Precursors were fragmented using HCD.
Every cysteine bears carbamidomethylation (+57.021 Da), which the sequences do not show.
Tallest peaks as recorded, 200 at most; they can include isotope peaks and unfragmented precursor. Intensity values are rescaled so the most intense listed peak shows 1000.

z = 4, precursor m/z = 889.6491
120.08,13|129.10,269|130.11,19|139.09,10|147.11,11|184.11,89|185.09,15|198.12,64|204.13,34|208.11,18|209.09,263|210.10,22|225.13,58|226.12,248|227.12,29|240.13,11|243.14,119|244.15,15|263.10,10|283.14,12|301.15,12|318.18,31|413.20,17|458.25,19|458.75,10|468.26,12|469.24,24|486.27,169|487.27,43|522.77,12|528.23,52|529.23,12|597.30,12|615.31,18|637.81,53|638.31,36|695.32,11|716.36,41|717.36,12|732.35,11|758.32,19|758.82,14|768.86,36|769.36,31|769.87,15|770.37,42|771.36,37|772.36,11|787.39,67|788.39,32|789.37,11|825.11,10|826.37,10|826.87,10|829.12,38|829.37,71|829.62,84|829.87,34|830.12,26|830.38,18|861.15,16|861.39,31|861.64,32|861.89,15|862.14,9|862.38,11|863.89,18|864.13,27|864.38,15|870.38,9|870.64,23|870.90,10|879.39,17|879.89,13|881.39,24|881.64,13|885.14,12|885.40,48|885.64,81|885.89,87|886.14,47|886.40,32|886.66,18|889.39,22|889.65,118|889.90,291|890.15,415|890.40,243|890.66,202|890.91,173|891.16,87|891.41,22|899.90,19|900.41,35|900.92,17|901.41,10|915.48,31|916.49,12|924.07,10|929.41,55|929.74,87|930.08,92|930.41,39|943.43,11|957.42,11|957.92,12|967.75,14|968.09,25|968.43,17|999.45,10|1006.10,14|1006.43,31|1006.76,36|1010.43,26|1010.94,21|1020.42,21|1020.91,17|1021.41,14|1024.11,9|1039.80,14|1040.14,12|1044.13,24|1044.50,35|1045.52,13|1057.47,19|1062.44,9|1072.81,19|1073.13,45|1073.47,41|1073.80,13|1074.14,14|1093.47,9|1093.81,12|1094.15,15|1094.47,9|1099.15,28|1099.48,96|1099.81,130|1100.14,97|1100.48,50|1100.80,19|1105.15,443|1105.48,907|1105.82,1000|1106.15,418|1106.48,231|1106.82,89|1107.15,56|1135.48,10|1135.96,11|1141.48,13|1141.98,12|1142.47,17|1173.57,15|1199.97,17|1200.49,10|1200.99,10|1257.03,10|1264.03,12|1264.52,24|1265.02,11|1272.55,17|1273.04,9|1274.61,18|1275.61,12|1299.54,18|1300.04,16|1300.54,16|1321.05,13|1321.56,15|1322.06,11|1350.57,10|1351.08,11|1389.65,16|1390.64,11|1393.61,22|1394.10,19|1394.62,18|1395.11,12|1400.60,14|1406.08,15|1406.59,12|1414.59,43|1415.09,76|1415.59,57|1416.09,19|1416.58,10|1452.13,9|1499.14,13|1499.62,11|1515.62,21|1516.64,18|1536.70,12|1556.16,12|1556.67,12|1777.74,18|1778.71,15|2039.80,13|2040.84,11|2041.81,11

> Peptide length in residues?
The peptide is 32 residues long.

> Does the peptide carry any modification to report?
No.

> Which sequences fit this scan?
NKPSIDDSRPMSANEDFDFDTEEKATEPANGK (prob. 99%)

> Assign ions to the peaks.
120.08	imm F
129.10	y1-H2O+
130.11	y1-H2O+ 13C
147.11	y1+
185.09	int PS
204.13	y2+
225.13	b2-H2O+
226.12	b2-NH3+
227.12	b2-NH3+ 13C
243.14	b2+
244.15	b2+ 13C
263.10	int DF
283.14	int PAN
301.15	y3-NH3+
318.18	y3+
413.20	int PSID
458.25	y9++
458.75	y9++ 13C
469.24	y5-NH3+
486.27	y5+
487.27	y5+ 13C
522.77	y10++
528.23	int PSIDD
529.23	int PSIDD 13C
597.30	y6-H2O+
615.31	y6+
637.81	y12++
638.31	y12++ 13C
695.32	y13++
716.36	y7+
717.36	y7+ 13C
768.86	y14++
769.36	y14++ 13C
769.87	y14++ 13C2
770.37	b7+
771.36	b7+ 13C
772.36	b7+ 13C2
787.39	y8+
788.39	y8+ 13C
826.37	y15++
826.87	y15++ 13C
829.12	y30++++
829.37	y30++++ 13C
829.62	y30++++ 13C2
829.87	y30++++ 13C3
870.38	b16-H2O++
879.39	b16++
879.89	b16++ 13C
885.14	parent-H2O++++
885.40	parent-NH3++++
885.64	parent-NH3++++ 13C
885.89	parent-NH3++++ 13C2
886.14	parent-NH3++++ 13C3
889.65	parent++++
889.90	parent++++ 13C
890.15	parent++++ 13C2
890.40	parent++++ 13C3
899.90	y16++
900.41	y24+++
915.48	y9+
916.49	y9+ 13C
929.41	y25+++
929.74	y25+++ 13C
930.08	y25+++ 13C2
930.41	y25+++ 13C3
957.42	y17++
957.92	y17++ 13C
967.75	y26+++
968.09	y26+++ 13C
968.43	y26+++ 13C2
1006.10	y27+++
1006.43	y27+++ 13C
1006.76	y27+++ 13C2
1010.43	b18++
1024.11	b27+++
1072.81	y29+++
1105.15	y30+++
1105.48	y30+++ 13C
1105.82	y30+++ 13C2
1106.15	y30+++ 13C3
1141.48	b20++
1141.98	b20++ 13C
1173.57	y11+
1274.61	y12+
1275.61	y12+ 13C
1321.05	b23++
1321.56	b23++ 13C
1322.06	b23++ 13C2
1389.65	y13+
1393.61	y25++
1499.62	y27-H2O++
1536.70	y14+
1556.16	y28-H2O++
1556.67	y28-H2O++ 13C